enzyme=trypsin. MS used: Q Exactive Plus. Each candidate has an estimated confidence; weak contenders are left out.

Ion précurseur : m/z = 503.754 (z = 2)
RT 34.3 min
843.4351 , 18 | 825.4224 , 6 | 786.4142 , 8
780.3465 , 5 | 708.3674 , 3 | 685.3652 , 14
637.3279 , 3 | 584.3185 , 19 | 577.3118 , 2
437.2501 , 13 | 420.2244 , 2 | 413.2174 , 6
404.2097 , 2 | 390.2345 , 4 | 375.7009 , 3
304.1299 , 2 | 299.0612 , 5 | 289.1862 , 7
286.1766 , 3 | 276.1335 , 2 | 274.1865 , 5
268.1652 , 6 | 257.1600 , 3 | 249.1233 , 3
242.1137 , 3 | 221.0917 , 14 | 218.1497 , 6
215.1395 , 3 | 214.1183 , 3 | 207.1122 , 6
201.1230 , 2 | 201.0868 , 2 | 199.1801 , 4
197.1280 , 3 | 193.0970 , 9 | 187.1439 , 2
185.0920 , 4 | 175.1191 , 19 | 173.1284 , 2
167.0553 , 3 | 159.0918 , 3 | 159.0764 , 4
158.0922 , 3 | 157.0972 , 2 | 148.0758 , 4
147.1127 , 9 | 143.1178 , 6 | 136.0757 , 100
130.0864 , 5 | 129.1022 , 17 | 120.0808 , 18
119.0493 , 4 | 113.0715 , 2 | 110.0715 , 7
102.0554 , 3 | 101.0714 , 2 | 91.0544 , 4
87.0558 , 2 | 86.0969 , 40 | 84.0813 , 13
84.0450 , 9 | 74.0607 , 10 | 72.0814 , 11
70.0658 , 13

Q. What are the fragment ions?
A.
175.1191 y1
274.1865 y2
437.2501 y3
584.3185 y4
685.3652 y5
786.4142 y6
843.4351 y7
221.0917 b2
158.0922 y1-NH3
257.1600 y2-NH3
420.2244 y3-NH3
825.4224 y7-H2O
413.2174 y7-H2O++
304.1299 b3-H2O
193.0970 a2
159.0764 int(GT)
249.1233 int(TF)
72.0814 immonium V
74.0607 immonium T
120.0808 immonium F
136.0757 immonium Y

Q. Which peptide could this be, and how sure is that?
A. YGTTFYVR
ID confidence: 99%

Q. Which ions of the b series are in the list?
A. b2.

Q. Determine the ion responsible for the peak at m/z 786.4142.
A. mz=786.4142; ion=y6; description=the last 6 residues (TTFYVR), charge 1+